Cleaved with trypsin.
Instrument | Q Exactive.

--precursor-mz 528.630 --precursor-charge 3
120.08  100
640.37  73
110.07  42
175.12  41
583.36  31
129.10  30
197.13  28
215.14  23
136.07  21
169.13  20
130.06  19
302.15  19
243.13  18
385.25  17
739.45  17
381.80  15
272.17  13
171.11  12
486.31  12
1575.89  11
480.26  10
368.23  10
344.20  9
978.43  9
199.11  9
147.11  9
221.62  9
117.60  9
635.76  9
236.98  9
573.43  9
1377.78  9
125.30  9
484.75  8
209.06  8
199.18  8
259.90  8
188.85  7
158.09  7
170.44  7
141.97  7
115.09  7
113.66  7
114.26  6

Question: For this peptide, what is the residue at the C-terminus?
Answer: Arginine (R).

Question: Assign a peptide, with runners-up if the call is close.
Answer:
  IESTAPVFVGPTPLR - 0.99

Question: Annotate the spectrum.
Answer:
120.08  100 imm(F)
640.37  73 y6+
110.07  42 none
175.12  41 y1+
583.36  31 y5+
129.10  30 none
197.13  28 int. PV
215.14  23 a2+
136.07  21 none
169.13  20 int. PV-CO
130.06  19 none
302.15  19 none
243.13  18 b2+
385.25  17 y3+
739.45  17 y7+
381.80  15 none
272.17  13 none
171.11  12 int. PT-CO
486.31  12 y4+
1575.89  11 none
480.26  10 none
368.23  10 y3-NH3+
344.20  9 int. PVF
978.43  9 none
199.11  9 int. PT
147.11  9 none
221.62  9 none
117.60  9 none
635.76  9 none
236.98  9 none
573.43  9 none
1377.78  9 none
125.30  9 none
484.75  8 none
209.06  8 none
199.18  8 none
259.90  8 none
188.85  7 none
158.09  7 y1-NH3+
170.44  7 none
141.97  7 none
115.09  7 none
113.66  7 none
114.26  6 none

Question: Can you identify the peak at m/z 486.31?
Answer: m/z 486.31 is labelled y4+, which refers to the last 4 residues (TPLR), charge 1+.